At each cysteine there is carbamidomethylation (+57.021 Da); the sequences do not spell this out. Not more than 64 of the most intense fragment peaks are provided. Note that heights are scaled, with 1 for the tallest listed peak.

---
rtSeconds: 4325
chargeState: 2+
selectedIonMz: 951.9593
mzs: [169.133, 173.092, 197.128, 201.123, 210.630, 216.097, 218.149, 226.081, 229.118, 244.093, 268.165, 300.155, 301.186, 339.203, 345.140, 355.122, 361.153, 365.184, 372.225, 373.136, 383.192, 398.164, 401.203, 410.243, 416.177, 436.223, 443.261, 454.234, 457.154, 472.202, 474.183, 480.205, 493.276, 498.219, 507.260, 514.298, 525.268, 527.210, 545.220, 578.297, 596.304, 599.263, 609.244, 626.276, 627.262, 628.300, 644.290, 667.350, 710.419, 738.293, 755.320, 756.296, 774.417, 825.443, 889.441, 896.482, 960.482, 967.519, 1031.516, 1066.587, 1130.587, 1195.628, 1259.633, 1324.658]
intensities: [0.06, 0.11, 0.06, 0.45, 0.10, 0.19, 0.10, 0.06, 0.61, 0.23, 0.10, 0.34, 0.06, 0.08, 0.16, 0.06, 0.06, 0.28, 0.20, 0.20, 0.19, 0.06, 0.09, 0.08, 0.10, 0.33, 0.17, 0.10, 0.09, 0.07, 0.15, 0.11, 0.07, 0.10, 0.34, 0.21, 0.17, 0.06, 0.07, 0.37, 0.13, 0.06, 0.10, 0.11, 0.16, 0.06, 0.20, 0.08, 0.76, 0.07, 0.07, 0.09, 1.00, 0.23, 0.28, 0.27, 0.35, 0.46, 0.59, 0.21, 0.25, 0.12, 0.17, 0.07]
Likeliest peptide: DLATNEEVAADPVAAAM[Oxidation]AK (confident, 99%)
Modified residues: oxidation on M17 | Chemical formula: C79H131N21O31S | Error: -0.0 ppm | Observed mass: 1901.904 Da | Residues the ladder does not order: D1-L2, N5-E6, P12-V13, A18-K19
Fragment assignments:
* 218.149 = y2
* 365.184 = y3
* 436.223 = y4
* 507.260 = y5
* 578.297 = y6
* 774.417 = y8
* 889.441 = y9
* 960.482 = y10
* 1031.516 = y11
* 1130.587 = y12
* 1259.633 = y13
* 229.118 = b2
* 300.155 = b3
* 401.203 = b4
* 644.290 = b6
* 301.186 = y3-CH4SO
* 372.225 = y4-CH4SO
* 443.261 = y5-CH4SO
* 514.298 = y6-CH4SO
* 710.419 = y8-CH4SO
* 825.443 = y9-CH4SO
* 896.482 = y10-CH4SO
* 967.519 = y11-CH4SO
* 1066.587 = y12-CH4SO
* 1195.628 = y13-CH4SO
* 1324.658 = y14-CH4SO
* 383.192 = b4-H2O
* 498.219 = b5-NH3
* 626.276 = b6-H2O
* 627.262 = b6-NH3
* 755.320 = b7-H2O
* 756.296 = b7-NH3
* 201.123 = a2
* 169.133 = internal-PV-CO
* 173.092 = internal-AT
* 197.128 = internal-PV
* 216.097 = internal-TN
* 226.081 = internal-NE-H2O
* 244.093 = internal-NE
* 268.165 = internal-PVA
* 339.203 = internal-PVAA
* 345.140 = internal-TNE
* 355.122 = internal-NEE-H2O
* 361.153 = internal-AAAM[Oxidation]
* 373.136 = internal-NEE
* 410.243 = internal-PVAAA
* 416.177 = internal-ATNE
* 472.202 = internal-NEEV
* 474.183 = internal-TNEE

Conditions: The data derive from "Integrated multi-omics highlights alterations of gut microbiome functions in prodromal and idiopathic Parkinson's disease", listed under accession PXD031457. Fecal proteins reduced (DTT), alkylated (iodoacetamide), SP3 bead clean-up, trypsin digestion, two peptide elution fractions; nanoLC on Acclaim PepMap C18 coupled via TriVersa NanoMate to Q Exactive HF, full MS 350-1550 m/z at 120,000 resolution, label-free. Sample details: organism: human gut metagenome; material: feces. Enzyme: trypsin. Measurements were performed with Q Exactive HF as the instrument.